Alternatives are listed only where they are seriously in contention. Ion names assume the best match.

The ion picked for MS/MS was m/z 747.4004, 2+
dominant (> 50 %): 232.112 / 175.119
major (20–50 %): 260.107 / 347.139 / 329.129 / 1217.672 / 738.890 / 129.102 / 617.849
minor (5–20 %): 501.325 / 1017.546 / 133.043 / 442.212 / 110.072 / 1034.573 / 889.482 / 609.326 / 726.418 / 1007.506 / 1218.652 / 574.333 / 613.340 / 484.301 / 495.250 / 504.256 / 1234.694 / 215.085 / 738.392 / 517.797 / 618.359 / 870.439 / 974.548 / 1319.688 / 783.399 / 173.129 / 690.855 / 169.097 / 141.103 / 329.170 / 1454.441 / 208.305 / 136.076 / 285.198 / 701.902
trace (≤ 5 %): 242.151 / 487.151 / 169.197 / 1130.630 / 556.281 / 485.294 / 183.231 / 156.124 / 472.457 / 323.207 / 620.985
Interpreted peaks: 175.119 y1, 501.325 y4, 1034.573 y8, 517.797 y8++, 574.333 y9++, 1234.694 y10, 617.849 y10++, 260.107 b2, 347.139 b3, 1319.688 b11, 484.301 y4-NH3, 613.340 y5-NH3, 726.418 y6-NH3, 889.482 y7-NH3, 1017.546 y8-NH3, 1130.630 y9-NH3, 1217.672 y10-NH3, 329.129 b3-H2O, 442.212 b4-H2O, 133.043 a1, 232.112 a2, 738.392 precursor-H2O++, 738.890 precursor-NH3++, 242.151 int IQ, 136.076 Y immonium
Rank 1: C(cam)VSIQYLEAVRR
Posterior probability: 90%
Other contenders: none in contention
Molecular formula: C64H108N20O19S | Mass error: +2.8 ppm | Bond coverage: 5 of 11 | Source protein: Aminoacylase-1 (ACY1, Q03154) | Order not shown by the fragments: C1-V2, Q5-E8, A9-R11

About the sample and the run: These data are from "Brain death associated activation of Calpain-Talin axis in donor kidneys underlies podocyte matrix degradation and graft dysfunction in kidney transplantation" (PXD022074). The biological source of the sample is Homo sapiens. Sample conditions: run type: fraction series; material: kidney cortex biopsy, pooled; fraction: gel slice 14. Proteins were cut into peptides with trypsin. The spectra were recorded on Q Exactive HF.